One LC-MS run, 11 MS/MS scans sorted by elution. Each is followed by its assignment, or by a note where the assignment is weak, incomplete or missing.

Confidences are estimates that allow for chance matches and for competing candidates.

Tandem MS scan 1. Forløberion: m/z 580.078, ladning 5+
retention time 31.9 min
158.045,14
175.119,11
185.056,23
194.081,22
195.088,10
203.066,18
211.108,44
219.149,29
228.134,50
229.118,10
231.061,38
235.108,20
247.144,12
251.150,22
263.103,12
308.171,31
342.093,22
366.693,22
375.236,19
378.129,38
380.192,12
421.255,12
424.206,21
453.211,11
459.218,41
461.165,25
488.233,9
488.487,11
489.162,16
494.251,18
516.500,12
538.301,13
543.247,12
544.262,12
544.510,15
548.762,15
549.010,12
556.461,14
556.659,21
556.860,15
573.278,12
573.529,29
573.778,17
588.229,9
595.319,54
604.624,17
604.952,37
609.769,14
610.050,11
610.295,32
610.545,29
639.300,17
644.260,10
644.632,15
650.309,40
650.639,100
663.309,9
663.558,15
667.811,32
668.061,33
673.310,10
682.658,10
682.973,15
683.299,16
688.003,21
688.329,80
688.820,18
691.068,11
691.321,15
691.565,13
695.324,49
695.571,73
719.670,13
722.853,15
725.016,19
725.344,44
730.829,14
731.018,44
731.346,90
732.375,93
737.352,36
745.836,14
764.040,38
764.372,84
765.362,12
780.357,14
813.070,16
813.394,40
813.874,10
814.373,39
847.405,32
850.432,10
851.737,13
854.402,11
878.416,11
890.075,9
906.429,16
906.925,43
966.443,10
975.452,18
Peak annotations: y1 175.12, internal HG 195.09, internal DD-CO 203.07, b2-NH3 211.11, internal FV-CO 219.15, b2 228.13, internal VE 229.12, internal DD 231.06, internal DF-CO 235.11, internal FV 247.14, internal IH 251.15, internal DF 263.10, internal IHG 308.17, y6²⁺ 366.69, y3 375.24, internal DDF 378.13, internal EIH 380.19, y7²⁺ 424.21, y4 538.30, y13³⁺ 543.25, b5-NH3 588.23, y5 595.32, y15³⁺ 604.95, y16³⁺ 650.64, y17³⁺ 688.33, y11²⁺ 688.82, y18³⁺ 731.35, y6 732.38, y12²⁺ 745.84, y19³⁺ 764.37, y20³⁺ 813.39, y13²⁺ 814.37, y7 847.41, y21³⁺ 851.74, y14²⁺ 878.42, y22³⁺ 890.08, y15²⁺ 906.93, y16-H2O²⁺ 966.44, y16²⁺ 975.45
Plausible peptides:
* VQDDFVEIHGKHNERQ[+0.9840]DDHGYISR isolated at M+1 (confidence 90%)
Theoretical neutral mass: 2894.3332 Da
Matched intensity: 50%

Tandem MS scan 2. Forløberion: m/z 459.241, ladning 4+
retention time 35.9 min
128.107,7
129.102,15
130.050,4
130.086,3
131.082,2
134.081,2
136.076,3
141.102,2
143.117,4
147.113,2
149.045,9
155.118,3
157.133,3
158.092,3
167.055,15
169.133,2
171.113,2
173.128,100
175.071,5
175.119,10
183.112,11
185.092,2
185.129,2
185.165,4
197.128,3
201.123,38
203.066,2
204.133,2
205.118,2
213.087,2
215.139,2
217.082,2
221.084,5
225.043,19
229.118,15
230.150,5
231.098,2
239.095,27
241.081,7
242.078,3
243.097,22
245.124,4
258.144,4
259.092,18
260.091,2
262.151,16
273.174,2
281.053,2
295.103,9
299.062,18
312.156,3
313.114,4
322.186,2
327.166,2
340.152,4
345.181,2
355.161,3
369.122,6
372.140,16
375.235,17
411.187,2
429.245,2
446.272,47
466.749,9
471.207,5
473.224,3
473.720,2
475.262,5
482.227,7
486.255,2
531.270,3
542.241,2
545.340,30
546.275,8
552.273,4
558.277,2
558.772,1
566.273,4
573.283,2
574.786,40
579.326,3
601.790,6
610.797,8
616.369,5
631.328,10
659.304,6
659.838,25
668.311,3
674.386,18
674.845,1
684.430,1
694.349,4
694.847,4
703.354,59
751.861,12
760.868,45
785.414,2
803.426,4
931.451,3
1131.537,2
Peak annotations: y1-H2O 129.10, y1-NH3 130.09, internal GI-CO 143.12, y1 147.11, internal GI 171.11, a2 173.13, internal DS-CO 175.07, b2-H2O 183.11, b2 201.12, internal DS 203.07, internal SE 217.08, internal LD 229.12, internal SGI 258.14, y7²⁺ 466.75, y3 475.26, y8²⁺ 531.27, y9-NH3²⁺ 566.27, b6 573.28, y9²⁺ 574.79, y10²⁺ 631.33, y5-H2O 659.30, y11²⁺ 659.84, y12-H2O²⁺ 694.35, y12-NH3²⁺ 694.85, y12²⁺ 703.35, y13-H2O²⁺ 751.86, y13²⁺ 760.87, y9-NH3 1131.54
Plausible peptides:
* TVLDSGISEVRSDRD[+57.0215]K (confidence 65%)

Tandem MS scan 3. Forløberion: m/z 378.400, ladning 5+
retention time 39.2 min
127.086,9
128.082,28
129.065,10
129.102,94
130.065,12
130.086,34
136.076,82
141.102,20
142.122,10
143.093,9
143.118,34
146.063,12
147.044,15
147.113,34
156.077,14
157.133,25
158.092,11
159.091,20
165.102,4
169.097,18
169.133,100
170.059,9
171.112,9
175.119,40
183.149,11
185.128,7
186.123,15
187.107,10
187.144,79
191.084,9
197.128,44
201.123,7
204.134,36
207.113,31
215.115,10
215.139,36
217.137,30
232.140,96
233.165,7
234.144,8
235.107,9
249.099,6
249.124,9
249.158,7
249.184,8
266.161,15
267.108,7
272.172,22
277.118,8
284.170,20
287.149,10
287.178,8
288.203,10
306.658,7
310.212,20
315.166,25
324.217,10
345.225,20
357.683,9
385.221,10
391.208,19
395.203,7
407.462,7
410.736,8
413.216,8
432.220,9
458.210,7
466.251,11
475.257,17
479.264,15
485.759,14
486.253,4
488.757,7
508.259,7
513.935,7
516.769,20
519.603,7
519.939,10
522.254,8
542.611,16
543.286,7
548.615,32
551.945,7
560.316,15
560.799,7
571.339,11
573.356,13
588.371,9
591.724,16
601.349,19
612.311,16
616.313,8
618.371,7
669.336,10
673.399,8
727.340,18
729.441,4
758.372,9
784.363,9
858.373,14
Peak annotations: y1-H2O 129.10, y1-NH3 130.09, y1 147.11, y3²⁺ 207.11, a2 217.14, y2-H2O 266.16, y2 284.17, y5²⁺ 306.66, y3-H2O 395.20, y3 413.22, y12³⁺ 519.60, y12³⁺ iso1 519.94, y8²⁺ 522.25, y13³⁺ 548.62, y5 612.31, y6 727.34, y7 858.37
Plausible peptides:
* LMSFRPIK[+57.0215]MDAQEHK (confidence 25%)
* [+57.0215]-LMSFRPIKMDAQEHK (confidence 10%)

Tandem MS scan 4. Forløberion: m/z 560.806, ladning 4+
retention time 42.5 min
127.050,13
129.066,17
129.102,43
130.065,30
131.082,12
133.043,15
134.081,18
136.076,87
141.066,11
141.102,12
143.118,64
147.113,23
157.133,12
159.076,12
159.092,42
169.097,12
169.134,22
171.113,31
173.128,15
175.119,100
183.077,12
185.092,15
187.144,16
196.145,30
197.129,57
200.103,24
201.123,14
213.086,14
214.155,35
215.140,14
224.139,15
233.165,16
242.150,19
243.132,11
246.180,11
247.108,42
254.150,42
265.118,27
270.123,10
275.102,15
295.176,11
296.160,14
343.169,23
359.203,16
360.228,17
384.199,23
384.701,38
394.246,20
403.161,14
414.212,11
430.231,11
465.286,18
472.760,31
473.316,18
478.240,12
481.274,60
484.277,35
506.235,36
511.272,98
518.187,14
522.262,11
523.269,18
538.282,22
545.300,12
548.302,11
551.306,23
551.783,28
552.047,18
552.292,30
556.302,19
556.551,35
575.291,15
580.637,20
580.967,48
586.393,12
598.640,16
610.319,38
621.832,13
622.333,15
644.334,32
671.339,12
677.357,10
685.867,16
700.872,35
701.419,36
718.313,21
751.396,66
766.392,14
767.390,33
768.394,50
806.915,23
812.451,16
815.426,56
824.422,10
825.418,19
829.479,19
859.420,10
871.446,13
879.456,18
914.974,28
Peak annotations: Y immonium 136.08, y1 175.12, a2 214.16, b2-H2O 224.14, b2 242.15, b3-H2O 295.18, b3-NH3 296.16, b4-H2O 394.25, y6²⁺ 430.23, b5-H2O 465.29, precursor-H2O⁴⁺ 556.30, precursor-NH3⁴⁺ 556.55, y14³⁺ 610.32, y9²⁺ 644.33, y10²⁺ 700.87, y11²⁺ 751.40, y12-NH3²⁺ 806.92, y12²⁺ 815.43, y13²⁺ 879.46, y14²⁺ 914.97
Plausible peptides:
* QLAVAQQTLK[+57.0215]NELDRYHR (confidence 55%)
* QLAVAQQTLKNELDRYH[+57.0215]R (confidence 10%)
* QLAVAQQTLKNE[+57.0215]LDRYHR (confidence 10%)

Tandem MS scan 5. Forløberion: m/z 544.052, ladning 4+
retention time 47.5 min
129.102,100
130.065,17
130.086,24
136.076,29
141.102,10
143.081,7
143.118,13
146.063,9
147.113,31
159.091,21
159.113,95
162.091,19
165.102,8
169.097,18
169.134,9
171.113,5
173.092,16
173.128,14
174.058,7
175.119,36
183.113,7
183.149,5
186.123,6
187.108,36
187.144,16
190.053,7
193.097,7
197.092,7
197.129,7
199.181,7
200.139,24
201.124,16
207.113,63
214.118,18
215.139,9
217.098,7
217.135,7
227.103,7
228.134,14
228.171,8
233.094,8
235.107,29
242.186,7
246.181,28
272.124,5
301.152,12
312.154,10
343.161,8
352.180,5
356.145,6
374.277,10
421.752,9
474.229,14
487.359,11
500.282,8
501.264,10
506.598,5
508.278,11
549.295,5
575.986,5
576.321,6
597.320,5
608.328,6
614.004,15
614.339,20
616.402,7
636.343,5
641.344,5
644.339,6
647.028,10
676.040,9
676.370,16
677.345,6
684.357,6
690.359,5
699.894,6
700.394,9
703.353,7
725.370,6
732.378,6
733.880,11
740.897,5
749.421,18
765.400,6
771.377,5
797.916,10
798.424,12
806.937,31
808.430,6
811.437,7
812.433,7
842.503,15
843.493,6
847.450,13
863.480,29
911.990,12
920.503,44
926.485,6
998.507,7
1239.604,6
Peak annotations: y1-H2O 129.10, y1-NH3 130.09, y1 147.11, a2 207.11, b2-H2O 217.10, y2-H2O 228.17, b2 235.11, y2 246.18, internal SVN 301.15, internal NLD 343.16, internal PEE 356.15, y3 374.28, y7²⁺ 421.75, y4 487.36, b9²⁺ 549.30, y14³⁺ 575.99, y14³⁺ iso1 576.32, internal PEELK 597.32, y15³⁺ 614.00, y15³⁺ iso1 614.34, y5 616.40, y16³⁺ 647.03, y17³⁺ 676.04, y17³⁺ iso1 676.37, y11²⁺ 699.89, y11²⁺ iso1 700.39, y12²⁺ 749.42, y13-NH3²⁺ 798.42, y13²⁺ 806.94, y7 842.50, y14²⁺ 863.48, y15-NH3²⁺ 911.99, y15²⁺ 920.50
Plausible peptides:
* FSVNLDVKH[+57.0215]FSPEELKVK (confidence 45%)
* FSVNLDVK[+57.0215]HFSPEELKVK (confidence 30%)

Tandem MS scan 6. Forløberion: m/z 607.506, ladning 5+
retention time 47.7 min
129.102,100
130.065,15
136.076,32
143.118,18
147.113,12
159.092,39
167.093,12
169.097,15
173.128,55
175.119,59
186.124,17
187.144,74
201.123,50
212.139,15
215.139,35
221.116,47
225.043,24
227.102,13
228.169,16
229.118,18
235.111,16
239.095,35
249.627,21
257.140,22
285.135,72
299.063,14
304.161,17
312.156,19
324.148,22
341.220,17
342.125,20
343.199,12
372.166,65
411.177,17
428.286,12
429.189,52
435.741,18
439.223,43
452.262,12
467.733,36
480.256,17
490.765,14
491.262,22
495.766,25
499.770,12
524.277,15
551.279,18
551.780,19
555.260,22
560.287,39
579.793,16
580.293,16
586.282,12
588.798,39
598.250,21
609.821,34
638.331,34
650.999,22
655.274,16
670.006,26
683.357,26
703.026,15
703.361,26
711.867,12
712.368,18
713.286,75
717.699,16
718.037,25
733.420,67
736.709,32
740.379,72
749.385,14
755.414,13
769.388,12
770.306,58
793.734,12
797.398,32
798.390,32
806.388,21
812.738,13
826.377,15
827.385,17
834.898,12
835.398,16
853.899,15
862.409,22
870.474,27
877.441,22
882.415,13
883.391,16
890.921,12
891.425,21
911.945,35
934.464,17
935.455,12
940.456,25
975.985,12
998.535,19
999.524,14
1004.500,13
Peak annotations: y1 175.12, b4²⁺ 235.11, a2 257.14, b2 285.14, y2 304.16, y7³⁺ 312.16, b3 372.17, internal TVKV 428.29, y7²⁺ 467.73, y8²⁺ 524.28, y4 555.26, y9-H2O²⁺ 579.79, y9-H2O²⁺ iso1 580.29, y9²⁺ 588.80, y10²⁺ 638.33, y16³⁺ 670.01, y5 683.36, y17³⁺ 703.03, y11-NH3²⁺ 703.36, y11²⁺ 711.87, y11²⁺ iso1 712.37, b6 713.29, y18³⁺ 736.71, y6 740.38, y12²⁺ 769.39, b14²⁺ 806.39, y20³⁺ 812.74, b7 826.38, y14-NH3²⁺ 882.42, y14²⁺ 890.92, y14²⁺ iso1 891.43, y7 934.46, y15²⁺ 940.46, y16²⁺ 1004.50
Plausible peptides:
* HFSPEDLTVKVQDDFVEIH[+57.0215]GKHNER (confidence 30%)
* [+57.0215]-HFSPEDLTVKVQDDFVEIHGKHNER (confidence 25%)
* HFSPEDLTVKVQDDFVE[+57.0215]IHGKHNER (confidence 10%)

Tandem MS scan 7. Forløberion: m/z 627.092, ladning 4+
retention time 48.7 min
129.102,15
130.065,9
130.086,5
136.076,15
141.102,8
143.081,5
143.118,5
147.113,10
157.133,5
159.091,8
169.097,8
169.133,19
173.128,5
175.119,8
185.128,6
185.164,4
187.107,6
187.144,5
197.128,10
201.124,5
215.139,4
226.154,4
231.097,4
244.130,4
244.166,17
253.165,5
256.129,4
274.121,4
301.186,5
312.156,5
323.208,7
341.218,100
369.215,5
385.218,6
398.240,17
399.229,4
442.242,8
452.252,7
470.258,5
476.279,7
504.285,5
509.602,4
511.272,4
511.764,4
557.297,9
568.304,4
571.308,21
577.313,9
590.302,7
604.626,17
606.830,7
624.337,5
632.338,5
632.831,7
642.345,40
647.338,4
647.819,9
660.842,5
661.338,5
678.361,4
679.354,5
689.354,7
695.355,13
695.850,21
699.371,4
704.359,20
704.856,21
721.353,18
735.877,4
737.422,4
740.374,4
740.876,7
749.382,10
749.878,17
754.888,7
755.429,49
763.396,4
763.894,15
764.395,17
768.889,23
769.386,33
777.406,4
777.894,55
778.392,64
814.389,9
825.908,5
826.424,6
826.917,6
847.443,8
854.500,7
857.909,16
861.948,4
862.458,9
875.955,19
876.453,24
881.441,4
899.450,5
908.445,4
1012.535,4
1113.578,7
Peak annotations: y1-H2O 129.10, y1-NH3 130.09, y1 147.11, internal LA-CO 157.13, W immonium 159.09, internal PV-CO 169.13, internal LA 185.13, internal PV 197.13, y2-H2O 226.15, internal TE 231.10, internal DK 244.13, y2 244.17, b2-NH3 253.17, y3-H2O 323.21, y3 341.22, y7-H2O²⁺ 369.22, b3 385.22, y4-H2O 452.25, y4 470.26, y9²⁺ 476.28, b7²⁺ 511.27, y5 571.31, b9²⁺ 632.34, y6 642.35, b10²⁺ 660.84, b10²⁺ iso1 661.34, b11-H2O²⁺ 695.36, b11-NH3²⁺ 695.85, b11²⁺ 704.36, b11²⁺ iso1 704.86, y7-H2O 737.42, y7 755.43, b12-H2O²⁺ 768.89, b12-NH3²⁺ 769.39, b12²⁺ 777.89, b12²⁺ iso1 778.39, b13²⁺ 826.42, y8 854.50, b14²⁺ 875.96, b14²⁺ iso1 876.45
Plausible peptides:
* LRDKQWH[+57.0215]LEGSFPVLATEPPK (confidence 35%)
* LRDK[+57.0215]QWHLEGSFPVLATEPPK (confidence 25%)
* LRD[+57.0215]KQWHLEGSFPVLATEPPK (confidence 10%)

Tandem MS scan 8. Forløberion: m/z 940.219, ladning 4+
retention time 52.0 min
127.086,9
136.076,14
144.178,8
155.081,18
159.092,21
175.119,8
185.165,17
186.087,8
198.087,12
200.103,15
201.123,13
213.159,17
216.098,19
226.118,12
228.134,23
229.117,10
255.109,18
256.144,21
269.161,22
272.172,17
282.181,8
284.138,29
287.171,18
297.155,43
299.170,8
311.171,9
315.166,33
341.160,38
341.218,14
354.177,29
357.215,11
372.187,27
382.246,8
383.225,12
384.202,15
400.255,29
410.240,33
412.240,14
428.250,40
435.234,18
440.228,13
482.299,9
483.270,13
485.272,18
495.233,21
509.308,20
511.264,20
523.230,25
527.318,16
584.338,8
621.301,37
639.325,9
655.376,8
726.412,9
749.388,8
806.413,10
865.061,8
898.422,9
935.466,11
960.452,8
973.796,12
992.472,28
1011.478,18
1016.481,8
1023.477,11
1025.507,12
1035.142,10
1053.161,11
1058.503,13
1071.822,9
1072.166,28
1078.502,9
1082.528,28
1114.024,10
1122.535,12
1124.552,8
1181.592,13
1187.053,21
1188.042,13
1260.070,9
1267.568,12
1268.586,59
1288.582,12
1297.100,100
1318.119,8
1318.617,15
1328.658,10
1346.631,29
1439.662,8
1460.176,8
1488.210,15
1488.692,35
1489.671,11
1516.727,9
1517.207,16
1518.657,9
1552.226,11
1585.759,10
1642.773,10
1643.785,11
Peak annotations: internal GP-CO 127.09, Y immonium 136.08, internal GP 155.08, W immonium 159.09, y1 175.12, internal VL-CO 185.17, internal AN 186.09, b3-H2O 198.09, internal QA 200.10, internal VL 213.16, b3 216.10, internal AGP 226.12, internal VQ 228.13, internal PW-CO 256.14, y2 272.17, internal PW 284.14, a4 287.17, b4-H2O 297.16, internal VQA 299.17, b4 315.17, internal GPW 341.16, internal LVQ 341.22, internal QAGP 354.18, internal GSVL 357.22, internal EK[+57.0215]G 372.19, a5 400.26, b5-H2O 410.24, b5 428.25, y3 435.23, internal GPWV 440.23, b6-H2O 509.31, b6 527.32, y5 621.30, b7 655.38, b8 726.41, y6 806.41, y21³⁺ 865.06, y7 935.47, y24³⁺ 992.47, y25³⁺ 1011.48, y26³⁺ 1035.14, b20²⁺ 1058.50, b21-NH3²⁺ 1078.50, y8 1082.53, y18-NH3²⁺ 1114.02, y18²⁺ 1122.54, y9 1181.59, y19²⁺ 1187.05, y20-NH3²⁺ 1260.07, y20²⁺ 1268.59, y21-NH3²⁺ 1288.58, y21²⁺ 1297.10, y10 1328.66, y22²⁺ 1346.63, y23²⁺ 1439.66, y24²⁺ 1488.21, y25²⁺ 1516.73, y26²⁺ 1552.23, y12 1585.76, y13 1642.77, y13 iso1 1643.79
Plausible peptides:
* AGSVLVQAGPWVGYEQANC[+57.0215]KGEQFVFEK[+57.0215]GEYPR (confidence 60%)
* AGSVLVQAGPWVGYEQANC[+57.0215]KGEQFVFE[+57.0215]KGEYPR (confidence 10%)

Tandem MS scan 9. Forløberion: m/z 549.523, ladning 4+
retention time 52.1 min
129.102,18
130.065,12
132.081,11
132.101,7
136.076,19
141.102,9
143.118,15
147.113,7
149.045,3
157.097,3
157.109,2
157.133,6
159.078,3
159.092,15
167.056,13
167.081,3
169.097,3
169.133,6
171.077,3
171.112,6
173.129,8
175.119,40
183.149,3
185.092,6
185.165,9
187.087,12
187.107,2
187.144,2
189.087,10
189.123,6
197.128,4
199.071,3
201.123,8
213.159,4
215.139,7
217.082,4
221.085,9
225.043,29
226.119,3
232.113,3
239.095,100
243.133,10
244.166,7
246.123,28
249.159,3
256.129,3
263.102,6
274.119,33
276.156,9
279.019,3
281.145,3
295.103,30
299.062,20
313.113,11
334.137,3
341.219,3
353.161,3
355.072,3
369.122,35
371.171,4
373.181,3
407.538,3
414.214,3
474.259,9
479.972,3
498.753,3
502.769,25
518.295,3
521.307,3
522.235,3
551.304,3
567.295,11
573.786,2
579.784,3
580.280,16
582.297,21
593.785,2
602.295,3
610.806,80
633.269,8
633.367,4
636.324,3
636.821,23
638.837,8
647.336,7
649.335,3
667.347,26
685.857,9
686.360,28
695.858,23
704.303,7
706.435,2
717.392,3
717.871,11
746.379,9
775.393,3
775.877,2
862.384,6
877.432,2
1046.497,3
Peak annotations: a2 141.10, y1-H2O 157.11, y3³⁺ 159.09, b2 169.10, y1 175.12, b3 256.13, internal PSW-H2O 353.16, internal PSW 371.17, y9³⁺ 407.54, y7²⁺ 502.77, y8²⁺ 567.30, y9-NH3²⁺ 602.30, y9²⁺ 610.81, internal PSWFD 633.27, y10²⁺ 667.35, y11²⁺ 695.86, b6 704.30, y5 717.39, y12²⁺ 746.38, y14²⁺ 877.43
Plausible peptides:
* APSWFDTGLSEMRLEK[+57.0215]DR (confidence 40%)
* APSWFDTGLSEMRLE[+57.0215]KDR (confidence 15%)
* APSWFDTGLSEMRLEKD[+57.0215]R (confidence 10%)

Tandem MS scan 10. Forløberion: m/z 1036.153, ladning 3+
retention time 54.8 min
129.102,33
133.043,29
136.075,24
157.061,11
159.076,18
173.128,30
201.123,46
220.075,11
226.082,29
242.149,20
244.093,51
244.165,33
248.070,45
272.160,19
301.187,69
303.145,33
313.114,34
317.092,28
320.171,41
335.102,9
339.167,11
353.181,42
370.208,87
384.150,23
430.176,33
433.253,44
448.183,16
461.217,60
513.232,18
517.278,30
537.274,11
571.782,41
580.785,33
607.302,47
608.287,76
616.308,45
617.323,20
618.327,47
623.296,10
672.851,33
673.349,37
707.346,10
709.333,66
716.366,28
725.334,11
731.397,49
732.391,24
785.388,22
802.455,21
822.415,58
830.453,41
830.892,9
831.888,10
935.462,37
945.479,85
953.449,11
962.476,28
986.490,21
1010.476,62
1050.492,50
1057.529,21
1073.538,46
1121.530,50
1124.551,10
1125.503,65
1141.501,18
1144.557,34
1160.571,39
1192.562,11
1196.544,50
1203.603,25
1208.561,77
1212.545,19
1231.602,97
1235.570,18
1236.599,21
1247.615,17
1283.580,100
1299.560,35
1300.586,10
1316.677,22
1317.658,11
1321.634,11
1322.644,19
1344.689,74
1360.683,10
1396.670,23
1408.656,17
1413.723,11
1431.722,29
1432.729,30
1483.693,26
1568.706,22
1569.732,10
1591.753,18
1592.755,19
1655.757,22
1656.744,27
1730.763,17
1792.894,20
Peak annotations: none made
Plausible peptides: no confident match

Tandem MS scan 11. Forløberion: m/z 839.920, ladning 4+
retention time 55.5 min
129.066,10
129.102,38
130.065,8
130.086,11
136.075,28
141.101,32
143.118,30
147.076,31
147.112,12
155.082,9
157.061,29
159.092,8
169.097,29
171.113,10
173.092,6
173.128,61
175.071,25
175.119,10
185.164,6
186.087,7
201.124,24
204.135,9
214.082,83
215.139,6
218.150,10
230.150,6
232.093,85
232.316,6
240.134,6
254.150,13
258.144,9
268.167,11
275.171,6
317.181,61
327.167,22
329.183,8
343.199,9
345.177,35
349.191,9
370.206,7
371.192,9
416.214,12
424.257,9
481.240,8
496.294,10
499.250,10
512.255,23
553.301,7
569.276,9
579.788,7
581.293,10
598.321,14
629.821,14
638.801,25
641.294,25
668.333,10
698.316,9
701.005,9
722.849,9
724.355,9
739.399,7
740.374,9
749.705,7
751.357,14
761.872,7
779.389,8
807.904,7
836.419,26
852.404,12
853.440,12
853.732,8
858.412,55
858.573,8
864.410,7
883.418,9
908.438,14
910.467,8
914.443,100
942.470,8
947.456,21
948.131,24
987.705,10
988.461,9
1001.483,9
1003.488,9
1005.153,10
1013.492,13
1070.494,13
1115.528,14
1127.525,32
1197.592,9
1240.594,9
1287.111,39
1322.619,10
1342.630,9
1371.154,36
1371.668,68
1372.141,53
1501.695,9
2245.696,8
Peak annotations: internal GA 129.07, y1-H2O 129.10, y1-NH3 130.09, Y immonium 136.08, internal PA-CO 141.10, internal GL-CO 143.12, a2 147.08, y1 147.11, internal PG 155.08, b2-H2O 157.06, internal PA 169.10, internal GL 171.11, internal AT 173.09, b2 175.07, y2-NH3 201.12, b3-H2O 214.08, y2 218.15, b3 232.09, internal SGL-H2O 240.13, internal SGL 258.14, internal VPA 268.17, a4 317.18, b4-H2O 327.17, internal SGLA 329.18, internal GLAT 343.20, b4 345.18, y3 349.19, b5 416.21, b6-H2O 499.25, y4 512.26, b7-H2O 598.32, y5 641.29, internal PGLERD 668.33, y6 740.37, y7-NH3 836.42, y7 853.44, y23³⁺ 858.41, y25³⁺ 914.44, y26³⁺ 947.46, b29³⁺ 1003.49, y8 1013.49, y9 1070.49, y10 1127.53, y11 1240.59, y23²⁺ 1287.11, y24²⁺ 1322.62, y25²⁺ 1371.15
Plausible peptides:
* SSGLATVPAPGLERDH[+57.0215]GAVEDLGGC[+57.0215]LVEYMAK (confidence 35%)
* SSGLATVPAPGLERDHGAVE[+57.0215]DLGGC[+57.0215]LVEYMAK (confidence 10%)
* SSGLATVPAPGLE[+57.0215]RDHGAVEDLGGC[+57.0215]LVEYMAK (confidence 10%)
* SSGLATVPAPGLERDHGAVED[+57.0215]LGGC[+57.0215]LVEYMAK (confidence 10%)

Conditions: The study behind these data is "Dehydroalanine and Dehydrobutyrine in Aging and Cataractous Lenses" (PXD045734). Organism of origin: Homo sapiens. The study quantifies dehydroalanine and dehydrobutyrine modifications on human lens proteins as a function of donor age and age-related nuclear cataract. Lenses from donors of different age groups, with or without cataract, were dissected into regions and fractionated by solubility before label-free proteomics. The sample: material: lens fiber cells; extract: urea-insoluble fraction; lens region: cortex. The digesting enzyme was trypsin. Instrument: Q Exactive (fragmentation by HCD).